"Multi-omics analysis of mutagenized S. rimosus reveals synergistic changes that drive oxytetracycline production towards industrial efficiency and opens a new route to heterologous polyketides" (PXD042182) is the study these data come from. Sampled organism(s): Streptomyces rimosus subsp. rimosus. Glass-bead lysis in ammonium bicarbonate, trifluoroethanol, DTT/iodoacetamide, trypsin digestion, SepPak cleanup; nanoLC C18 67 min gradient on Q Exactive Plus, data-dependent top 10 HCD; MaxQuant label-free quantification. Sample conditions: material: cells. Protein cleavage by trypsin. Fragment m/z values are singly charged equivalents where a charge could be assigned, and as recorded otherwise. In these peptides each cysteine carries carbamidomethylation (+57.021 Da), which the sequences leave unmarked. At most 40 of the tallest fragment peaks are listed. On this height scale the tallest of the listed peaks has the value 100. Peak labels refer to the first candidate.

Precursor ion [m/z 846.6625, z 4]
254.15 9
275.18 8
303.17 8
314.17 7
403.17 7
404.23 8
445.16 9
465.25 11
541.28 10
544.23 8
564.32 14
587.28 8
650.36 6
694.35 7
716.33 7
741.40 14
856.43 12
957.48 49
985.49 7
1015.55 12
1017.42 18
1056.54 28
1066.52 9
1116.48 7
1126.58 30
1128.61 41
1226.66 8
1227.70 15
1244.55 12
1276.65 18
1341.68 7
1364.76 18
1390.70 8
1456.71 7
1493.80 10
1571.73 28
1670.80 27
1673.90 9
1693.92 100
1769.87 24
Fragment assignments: y3 303.17 | int. AEL 314.17 | b4 403.17 | y4 404.23 | int. AEDE 445.16 | y5 541.28 | b6 587.28 | b7 716.33 | y7 741.40 | y8 856.43 | y9 957.48 | y19^2 985.49 | b10 1017.42 | y10 1056.54 | b11 1116.48 | y12 1226.66 | b12 1244.55 | y13 1341.68 | y14 1456.71 | y15 1571.73 | y16 1670.80 | y17 1769.87
Candidate: MAAELAEDEGVQVATVVVDDDVAVTDSLHTAGR
Confidence in the match: 99%
Mods: none
Theoretical neutral mass: 3382.6198 Da
Bond coverage: 20 of 32
Protein's organism: Streptomyces rimosus
Measured neutral mass: 3382.621 Da
Residues whose order the peaks leave open: M1-E4, L5-A6, D8-G10, V13-A14, T15-V16, V22-A23, S27-L28, A31-R33